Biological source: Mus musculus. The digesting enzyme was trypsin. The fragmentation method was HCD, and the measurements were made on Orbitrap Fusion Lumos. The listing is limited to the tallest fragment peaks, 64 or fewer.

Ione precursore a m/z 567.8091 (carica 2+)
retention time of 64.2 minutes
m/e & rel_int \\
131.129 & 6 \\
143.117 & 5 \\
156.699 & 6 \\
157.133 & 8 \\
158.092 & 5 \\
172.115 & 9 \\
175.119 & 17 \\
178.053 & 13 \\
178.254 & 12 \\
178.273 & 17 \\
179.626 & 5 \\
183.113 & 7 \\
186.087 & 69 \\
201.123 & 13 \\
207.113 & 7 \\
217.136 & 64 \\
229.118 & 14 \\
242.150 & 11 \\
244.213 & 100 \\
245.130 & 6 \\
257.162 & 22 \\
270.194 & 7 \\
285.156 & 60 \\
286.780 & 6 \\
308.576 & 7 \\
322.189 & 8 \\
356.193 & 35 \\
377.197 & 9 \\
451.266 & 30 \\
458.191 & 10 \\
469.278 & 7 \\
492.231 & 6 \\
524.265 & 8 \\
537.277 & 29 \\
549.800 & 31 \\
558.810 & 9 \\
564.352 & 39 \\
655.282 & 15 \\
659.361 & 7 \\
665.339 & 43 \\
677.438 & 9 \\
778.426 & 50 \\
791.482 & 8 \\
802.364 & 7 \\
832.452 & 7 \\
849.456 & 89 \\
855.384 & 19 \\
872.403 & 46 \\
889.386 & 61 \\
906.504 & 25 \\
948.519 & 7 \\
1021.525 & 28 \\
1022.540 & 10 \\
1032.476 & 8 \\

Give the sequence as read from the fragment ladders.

For the precursor at m/z 567.8091 in charge state 2+, the neutral mass is 1133.604 Da.

y-ion series, C-terminus onward, starting at 19.018 (water plus a proton):
y1 175.119: +156.101 = R
y3 451.266: +276.147 = a gap that could be L/I + Y
y4 564.352: +113.086 = L/I
y5 677.438: +113.086 = L/I
y6 791.482: +114.044 = N
y7 906.504: +115.022 = D
y8 1021.525: +115.021 = D
How far from the last y ion to MH+? 113.09 = L/I

We read the b series from the N-terminus, starting from a proton (1.007):
b2 229.118: +228.111 = a gap that could be D + L/I, or E + V, or M + P
b4 458.191: +229.073 = a gap that could be D + N

Putting the steps together: LDDNLL(276.147 Da)R. This is not a full sequence. Leu and Ile weigh the same, so both are written L.

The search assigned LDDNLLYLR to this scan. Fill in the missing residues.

The gap of 276.147 is YL, calculated 276.147.
Whole peptide: calculated 1133.608 Da, measured 1133.604.

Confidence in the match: firm, 99%
Annotated peaks: y1-NH3 at 158.092, y1 at 175.119, a2 at 201.123, b2 at 229.118, y2-H2O at 270.194, y3 at 451.266, b4 at 458.191, p-H2O²⁺ at 558.810, y4 at 564.352, y5 at 677.438, y6 at 791.482, y7 at 906.504, y8 at 1021.525